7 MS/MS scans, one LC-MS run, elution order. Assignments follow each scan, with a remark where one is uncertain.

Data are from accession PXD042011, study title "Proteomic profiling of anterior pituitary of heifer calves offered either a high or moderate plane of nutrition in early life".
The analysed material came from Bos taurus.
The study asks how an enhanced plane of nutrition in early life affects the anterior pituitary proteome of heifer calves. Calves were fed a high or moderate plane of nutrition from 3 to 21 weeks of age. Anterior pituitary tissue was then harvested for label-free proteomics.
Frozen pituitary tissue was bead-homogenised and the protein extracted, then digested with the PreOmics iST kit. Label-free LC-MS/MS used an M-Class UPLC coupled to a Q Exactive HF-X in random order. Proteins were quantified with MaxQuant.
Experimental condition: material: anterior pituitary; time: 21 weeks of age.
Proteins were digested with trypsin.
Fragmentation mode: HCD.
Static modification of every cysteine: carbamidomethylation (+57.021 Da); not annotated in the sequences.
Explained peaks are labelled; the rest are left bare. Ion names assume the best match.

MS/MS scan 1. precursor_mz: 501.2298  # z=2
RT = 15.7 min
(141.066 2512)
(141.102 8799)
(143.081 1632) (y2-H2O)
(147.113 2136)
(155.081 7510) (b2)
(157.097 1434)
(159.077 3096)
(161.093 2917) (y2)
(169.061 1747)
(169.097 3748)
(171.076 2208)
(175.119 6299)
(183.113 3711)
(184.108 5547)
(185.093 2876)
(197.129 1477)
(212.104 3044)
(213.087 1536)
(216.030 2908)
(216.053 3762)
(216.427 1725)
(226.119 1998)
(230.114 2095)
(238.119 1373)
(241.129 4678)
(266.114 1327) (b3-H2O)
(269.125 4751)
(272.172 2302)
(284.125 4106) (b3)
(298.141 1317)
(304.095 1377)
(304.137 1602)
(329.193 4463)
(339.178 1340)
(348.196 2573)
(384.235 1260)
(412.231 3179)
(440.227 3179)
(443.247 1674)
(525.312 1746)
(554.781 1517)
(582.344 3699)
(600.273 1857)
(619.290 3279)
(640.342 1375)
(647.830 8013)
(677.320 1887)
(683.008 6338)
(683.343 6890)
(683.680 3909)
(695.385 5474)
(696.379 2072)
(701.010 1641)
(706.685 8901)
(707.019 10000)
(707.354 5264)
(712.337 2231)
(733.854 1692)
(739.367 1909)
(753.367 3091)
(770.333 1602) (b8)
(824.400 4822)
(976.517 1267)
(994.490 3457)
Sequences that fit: {"GPEAQAESAAA": "about even"}

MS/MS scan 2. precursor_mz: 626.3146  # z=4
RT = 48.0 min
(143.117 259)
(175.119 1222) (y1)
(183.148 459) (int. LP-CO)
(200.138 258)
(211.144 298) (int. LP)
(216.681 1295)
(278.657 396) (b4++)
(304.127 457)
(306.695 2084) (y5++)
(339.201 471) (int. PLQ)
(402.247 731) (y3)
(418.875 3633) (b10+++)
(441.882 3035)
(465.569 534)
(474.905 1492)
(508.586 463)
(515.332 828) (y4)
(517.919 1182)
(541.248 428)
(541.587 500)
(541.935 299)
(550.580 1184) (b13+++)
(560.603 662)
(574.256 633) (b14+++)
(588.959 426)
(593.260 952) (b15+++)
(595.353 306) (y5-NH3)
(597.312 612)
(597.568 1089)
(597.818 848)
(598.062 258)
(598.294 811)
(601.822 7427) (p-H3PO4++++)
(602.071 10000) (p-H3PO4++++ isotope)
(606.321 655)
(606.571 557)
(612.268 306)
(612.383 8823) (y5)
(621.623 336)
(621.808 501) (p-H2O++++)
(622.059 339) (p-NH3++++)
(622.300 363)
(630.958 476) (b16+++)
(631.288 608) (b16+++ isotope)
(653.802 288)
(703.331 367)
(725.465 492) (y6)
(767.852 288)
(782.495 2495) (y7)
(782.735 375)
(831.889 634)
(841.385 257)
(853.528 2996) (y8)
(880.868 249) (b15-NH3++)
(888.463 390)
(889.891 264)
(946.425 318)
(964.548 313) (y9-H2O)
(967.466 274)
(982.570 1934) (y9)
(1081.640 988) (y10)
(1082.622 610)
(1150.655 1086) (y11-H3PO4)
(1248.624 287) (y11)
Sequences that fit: {"RGWRPNSREDS(+79.97)VEAGLPLQVR": "highly likely", "RGWRPNS(+79.97)REDSVEAGLPLQVR": "less likely"}
Same sequence; the site is what is uncertain.
Precursor mass error: +0.2 ppm; Protein: Chromogranin-A (CHGA, P05059); Protein positions: 384-404; Taxon: Bos taurus; Residues the ladder does not order: R1-R4, P5-D10, Q19-V20

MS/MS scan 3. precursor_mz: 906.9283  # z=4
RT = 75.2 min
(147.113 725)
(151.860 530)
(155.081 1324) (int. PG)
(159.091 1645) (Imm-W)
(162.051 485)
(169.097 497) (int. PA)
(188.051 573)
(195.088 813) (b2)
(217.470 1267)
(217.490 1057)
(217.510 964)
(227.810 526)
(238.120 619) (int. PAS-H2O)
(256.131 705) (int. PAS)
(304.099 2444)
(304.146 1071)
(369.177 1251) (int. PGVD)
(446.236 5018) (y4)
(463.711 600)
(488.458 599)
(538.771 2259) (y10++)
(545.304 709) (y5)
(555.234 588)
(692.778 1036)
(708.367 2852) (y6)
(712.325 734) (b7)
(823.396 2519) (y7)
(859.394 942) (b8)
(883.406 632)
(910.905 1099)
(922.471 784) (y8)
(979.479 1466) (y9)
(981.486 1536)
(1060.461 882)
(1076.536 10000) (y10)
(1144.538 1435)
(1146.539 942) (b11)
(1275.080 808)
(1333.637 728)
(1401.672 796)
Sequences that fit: {"HGTDLSTFTSVWCATRPSDPASATPGVDYVPSSR as its M+2 isotope": "highly likely"}
Protein: Fraser extracellular matrix complex subunit 1 (FRAS1, F1N740); Protein positions: 2822-2855; Taxon: Bos taurus; Residues the ladder does not order: H1-G2, T3-T7, T9-V11, W12-T24, P31-R34

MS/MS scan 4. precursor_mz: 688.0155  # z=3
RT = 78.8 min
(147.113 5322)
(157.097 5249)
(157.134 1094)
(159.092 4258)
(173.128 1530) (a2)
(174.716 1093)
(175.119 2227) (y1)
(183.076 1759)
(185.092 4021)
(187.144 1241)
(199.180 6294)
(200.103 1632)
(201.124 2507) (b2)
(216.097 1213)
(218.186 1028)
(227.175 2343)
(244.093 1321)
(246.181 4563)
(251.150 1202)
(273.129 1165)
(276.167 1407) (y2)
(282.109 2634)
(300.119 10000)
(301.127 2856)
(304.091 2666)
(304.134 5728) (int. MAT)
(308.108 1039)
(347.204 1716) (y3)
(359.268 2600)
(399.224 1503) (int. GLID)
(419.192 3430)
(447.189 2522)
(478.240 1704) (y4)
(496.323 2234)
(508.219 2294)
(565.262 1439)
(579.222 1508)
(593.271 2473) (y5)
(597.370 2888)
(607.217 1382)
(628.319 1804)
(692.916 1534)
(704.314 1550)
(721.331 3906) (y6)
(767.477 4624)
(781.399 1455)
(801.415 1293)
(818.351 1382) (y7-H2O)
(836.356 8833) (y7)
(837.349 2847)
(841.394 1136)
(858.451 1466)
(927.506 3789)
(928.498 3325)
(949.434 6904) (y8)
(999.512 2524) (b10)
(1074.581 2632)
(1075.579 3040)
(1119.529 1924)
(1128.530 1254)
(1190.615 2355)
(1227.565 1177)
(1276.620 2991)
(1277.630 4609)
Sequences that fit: {"LSLQDAVSQGLIDQDMATR as its M+1 isotope": "almost certain"}
Protein: Desmoplakin (DSP, E1BKT9); Protein positions: 2687-2705; Taxon: Bos taurus; Residues the ladder does not order: L1-S2, L3-G10

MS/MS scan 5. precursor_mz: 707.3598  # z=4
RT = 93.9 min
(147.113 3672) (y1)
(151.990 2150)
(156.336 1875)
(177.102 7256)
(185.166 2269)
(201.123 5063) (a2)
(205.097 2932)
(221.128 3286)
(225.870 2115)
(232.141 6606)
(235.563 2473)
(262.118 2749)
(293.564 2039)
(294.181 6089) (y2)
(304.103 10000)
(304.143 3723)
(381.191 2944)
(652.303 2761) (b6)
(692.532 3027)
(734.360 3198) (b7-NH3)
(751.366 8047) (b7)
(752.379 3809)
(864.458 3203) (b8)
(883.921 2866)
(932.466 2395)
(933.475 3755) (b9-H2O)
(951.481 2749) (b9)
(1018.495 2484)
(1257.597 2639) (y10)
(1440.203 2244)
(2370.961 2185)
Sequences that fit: {"DLTHNAVISINFKDPQFAEDYIFK as its M+1 isotope": "highly likely"}
Protein: 5'-3' exoribonuclease (XRN2, F1MKX7); Protein positions: 744-767; Taxon: Bos taurus; Residues the ladder does not order: D1-A6, I10-D14, P15-I22

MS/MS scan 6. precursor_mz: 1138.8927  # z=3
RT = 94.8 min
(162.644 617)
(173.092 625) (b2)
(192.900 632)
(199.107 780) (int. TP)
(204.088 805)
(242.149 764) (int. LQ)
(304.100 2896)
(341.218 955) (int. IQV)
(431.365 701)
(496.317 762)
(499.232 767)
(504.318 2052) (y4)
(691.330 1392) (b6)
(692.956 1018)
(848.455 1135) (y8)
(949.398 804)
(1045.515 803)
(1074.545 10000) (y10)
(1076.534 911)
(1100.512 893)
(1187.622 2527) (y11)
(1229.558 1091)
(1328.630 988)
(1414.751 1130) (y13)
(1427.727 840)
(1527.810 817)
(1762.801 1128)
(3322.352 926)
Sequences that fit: {"TAEEFLQQMNYSTNTQIQVLPEGGETPIFK as its M+1 isotope": "about even"}

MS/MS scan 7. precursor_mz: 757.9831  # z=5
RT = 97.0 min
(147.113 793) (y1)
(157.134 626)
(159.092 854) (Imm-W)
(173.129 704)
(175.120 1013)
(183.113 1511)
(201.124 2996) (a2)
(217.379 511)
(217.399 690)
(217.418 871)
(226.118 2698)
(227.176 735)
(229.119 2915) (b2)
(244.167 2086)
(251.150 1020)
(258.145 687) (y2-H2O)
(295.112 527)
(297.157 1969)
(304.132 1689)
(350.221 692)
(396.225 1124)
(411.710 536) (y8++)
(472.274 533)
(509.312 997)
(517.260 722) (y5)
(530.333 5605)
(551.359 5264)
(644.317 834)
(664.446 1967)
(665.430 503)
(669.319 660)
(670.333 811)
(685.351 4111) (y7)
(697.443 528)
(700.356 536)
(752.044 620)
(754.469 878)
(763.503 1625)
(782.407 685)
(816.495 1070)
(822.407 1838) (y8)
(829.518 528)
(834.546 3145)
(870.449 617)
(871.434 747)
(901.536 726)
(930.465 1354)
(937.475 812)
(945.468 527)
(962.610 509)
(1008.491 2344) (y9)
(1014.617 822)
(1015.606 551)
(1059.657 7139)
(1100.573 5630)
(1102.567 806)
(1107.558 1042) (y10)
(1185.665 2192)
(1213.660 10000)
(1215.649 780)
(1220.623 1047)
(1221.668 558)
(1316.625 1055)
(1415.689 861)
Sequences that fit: {"LDMYVLHPPSAATTDHTLASVCALLVWHPAGPSEK as its M+1 isotope": "about even"}